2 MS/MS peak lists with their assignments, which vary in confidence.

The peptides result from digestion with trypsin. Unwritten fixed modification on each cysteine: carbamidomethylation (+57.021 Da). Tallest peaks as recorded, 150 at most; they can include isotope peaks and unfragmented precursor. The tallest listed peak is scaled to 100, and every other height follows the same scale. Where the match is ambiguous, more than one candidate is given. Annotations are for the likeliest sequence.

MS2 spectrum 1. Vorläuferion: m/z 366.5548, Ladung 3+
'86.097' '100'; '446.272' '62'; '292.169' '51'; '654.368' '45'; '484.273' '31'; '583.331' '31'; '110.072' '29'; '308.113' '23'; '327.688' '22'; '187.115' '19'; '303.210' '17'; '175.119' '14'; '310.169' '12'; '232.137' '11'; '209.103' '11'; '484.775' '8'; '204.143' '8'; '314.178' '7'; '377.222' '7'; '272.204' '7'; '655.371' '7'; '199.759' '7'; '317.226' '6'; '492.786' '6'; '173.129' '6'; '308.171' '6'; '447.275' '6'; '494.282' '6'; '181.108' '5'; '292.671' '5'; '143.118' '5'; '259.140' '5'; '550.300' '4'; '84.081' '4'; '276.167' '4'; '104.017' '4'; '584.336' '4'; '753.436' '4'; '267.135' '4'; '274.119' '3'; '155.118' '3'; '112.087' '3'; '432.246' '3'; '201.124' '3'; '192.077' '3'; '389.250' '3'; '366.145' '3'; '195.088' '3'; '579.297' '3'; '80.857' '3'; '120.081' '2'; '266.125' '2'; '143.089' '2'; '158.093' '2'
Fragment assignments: 175.12 y1 +R, 446.27 y4 +TIG, 583.33 y5 +H, 292.17 y5^2, 492.79 y9^2, 201.12 b2 +LS, 158.09 y1-NH3, 484.27 y9-NH3^2, 173.13 a2, 84.08 K-NH3 immonium, 86.10 L/I immonium, 110.07 H immonium, 112.09 R-NH3 immonium, 292.67 y5^2 isotope, 447.28 y4 isotope, 484.78 y9-NH3^2 isotope, 584.34 y5 isotope
Suggested sequence: LSKVSHTIGR
Probability: 65%
Next best: PRRELTLGR 15%
The evidence is split between these peptides.

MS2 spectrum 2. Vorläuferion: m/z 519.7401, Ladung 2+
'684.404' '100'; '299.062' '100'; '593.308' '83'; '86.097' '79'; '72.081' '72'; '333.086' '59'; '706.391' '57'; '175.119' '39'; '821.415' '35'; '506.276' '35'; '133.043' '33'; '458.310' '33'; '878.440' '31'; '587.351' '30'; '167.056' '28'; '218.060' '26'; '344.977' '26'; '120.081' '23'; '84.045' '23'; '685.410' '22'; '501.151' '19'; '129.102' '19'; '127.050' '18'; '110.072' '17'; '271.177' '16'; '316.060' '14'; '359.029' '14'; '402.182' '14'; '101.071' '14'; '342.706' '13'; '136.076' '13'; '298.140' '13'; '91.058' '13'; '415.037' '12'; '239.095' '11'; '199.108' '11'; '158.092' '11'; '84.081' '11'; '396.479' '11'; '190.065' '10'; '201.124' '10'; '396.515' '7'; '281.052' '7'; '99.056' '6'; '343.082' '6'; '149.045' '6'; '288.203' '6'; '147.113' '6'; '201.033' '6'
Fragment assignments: 175.12 y1 +R, 288.20 y2 +L, 506.28 y4 +M(ox)A, 706.39 y6 +SL, 821.42 y7 +D, 878.44 y8 +G, 218.06 b2 +CG, 333.09 b3 +D, 158.09 y1-NH3, 271.18 y2-NH3, 133.04 a1, 190.07 a2, 86.10 L/I immonium
Suggested sequence: CGDSLM(ox)ALR
Probability: 80%
Next best: CGDLSM(ox)ALR 10%
These differ by one swap of neighbours.